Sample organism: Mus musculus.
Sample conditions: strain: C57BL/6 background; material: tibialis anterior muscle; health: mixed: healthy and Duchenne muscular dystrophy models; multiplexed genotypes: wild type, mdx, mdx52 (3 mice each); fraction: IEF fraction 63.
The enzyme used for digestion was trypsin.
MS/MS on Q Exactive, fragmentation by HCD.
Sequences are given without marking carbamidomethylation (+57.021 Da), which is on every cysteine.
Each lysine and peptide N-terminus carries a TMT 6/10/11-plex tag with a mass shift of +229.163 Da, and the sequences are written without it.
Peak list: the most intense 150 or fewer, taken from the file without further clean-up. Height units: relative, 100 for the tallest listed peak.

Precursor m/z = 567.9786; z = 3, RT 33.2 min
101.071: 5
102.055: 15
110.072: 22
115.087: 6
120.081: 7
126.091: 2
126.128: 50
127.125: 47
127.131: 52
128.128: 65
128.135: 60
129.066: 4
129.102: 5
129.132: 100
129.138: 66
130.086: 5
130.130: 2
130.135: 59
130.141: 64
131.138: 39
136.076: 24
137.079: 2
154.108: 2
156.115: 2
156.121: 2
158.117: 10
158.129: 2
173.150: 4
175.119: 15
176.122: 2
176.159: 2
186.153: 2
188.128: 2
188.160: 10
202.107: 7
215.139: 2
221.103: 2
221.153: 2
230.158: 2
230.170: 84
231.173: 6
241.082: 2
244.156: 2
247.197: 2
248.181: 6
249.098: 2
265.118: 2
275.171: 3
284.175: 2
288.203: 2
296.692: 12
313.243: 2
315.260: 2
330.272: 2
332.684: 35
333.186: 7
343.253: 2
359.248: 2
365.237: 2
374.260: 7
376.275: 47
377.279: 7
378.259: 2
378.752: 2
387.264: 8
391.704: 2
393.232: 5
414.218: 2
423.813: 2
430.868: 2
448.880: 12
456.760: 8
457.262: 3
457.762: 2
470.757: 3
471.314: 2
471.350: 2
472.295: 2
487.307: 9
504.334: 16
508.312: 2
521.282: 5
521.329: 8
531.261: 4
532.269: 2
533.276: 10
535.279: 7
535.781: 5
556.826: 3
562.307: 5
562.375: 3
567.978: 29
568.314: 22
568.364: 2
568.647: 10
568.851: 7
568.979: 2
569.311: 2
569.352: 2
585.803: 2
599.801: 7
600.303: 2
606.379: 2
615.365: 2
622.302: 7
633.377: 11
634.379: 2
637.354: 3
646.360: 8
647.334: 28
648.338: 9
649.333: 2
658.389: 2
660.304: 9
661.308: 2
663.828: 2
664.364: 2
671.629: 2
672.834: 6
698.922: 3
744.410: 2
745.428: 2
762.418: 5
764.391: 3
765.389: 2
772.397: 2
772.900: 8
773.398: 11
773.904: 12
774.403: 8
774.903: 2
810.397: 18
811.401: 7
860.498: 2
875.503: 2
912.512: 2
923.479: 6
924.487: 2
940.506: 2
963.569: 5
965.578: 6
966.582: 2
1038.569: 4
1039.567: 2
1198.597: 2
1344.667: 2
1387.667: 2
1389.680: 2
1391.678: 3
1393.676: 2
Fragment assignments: y1 at 376.28 | y2 at 504.33 | y3 at 633.38 | y4 at 762.42 | y5 at 875.50 | y6 at 1038.57 | b1 at 393.23 | b2 2+ at 275.17 | b3 at 664.36 | b3 2+ at 332.68 | b4 2+ at 414.22 | b5 at 940.51 | b5 2+ at 470.76 | b6 2+ at 535.28 | b7 at 1198.60 | b7 2+ at 599.80 | b8 2+ at 663.83 | y1-NH3 at 359.25 | y2-NH3 at 487.31 | y2-NH3 2+ at 244.16 | y3-H2O at 615.37 | y4-H2O at 744.41 | b3-NH3 at 647.33 | b4-NH3 at 810.40 | b5-NH3 at 923.48 | a1 at 365.24 | a5 at 912.51 | parent-NH3 3+ at 562.31 | parent 3+ at 567.98 | imm(Q) at 101.07 | imm(E) at 102.06 | imm(Y) at 136.08 | intact tag at 230.17 | reporter ion at 126.13 | reporter ion at 127.13 | reporter ion at 127.13 | reporter ion at 128.13 | reporter ion at 128.14 | reporter ion at 129.13 | reporter ion at 129.14 | reporter ion at 130.13 | reporter ion at 130.14 | reporter ion at 130.14 | reporter ion at 131.14 | imm(Y) isotope at 137.08 | intact tag isotope at 231.17 | b3 2+ isotope at 333.19 | y1 isotope at 377.28 | b6 2+ isotope at 535.78 | parent 3+ isotope at 568.31 | parent 3+ 2nd isotope at 568.65 | parent 3+ 3rd isotope at 568.98 | b7 2+ isotope at 600.30 | y3 isotope at 634.38 | b3-NH3 isotope at 648.34 | b4-NH3 isotope at 811.40 | b5-NH3 isotope at 924.49 | y6 isotope at 1039.57
Peptide call: YRDYLEEQK
Confidence: 99%
Theoretical neutral mass: 1700.9139 Da | Backbone bonds with an ion: 8 of 8 | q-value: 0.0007 | Protein match: tRNA wybutosine-synthesizing protein 2 homolog (Trmt12, Q8BG71) | Organism: Mus musculus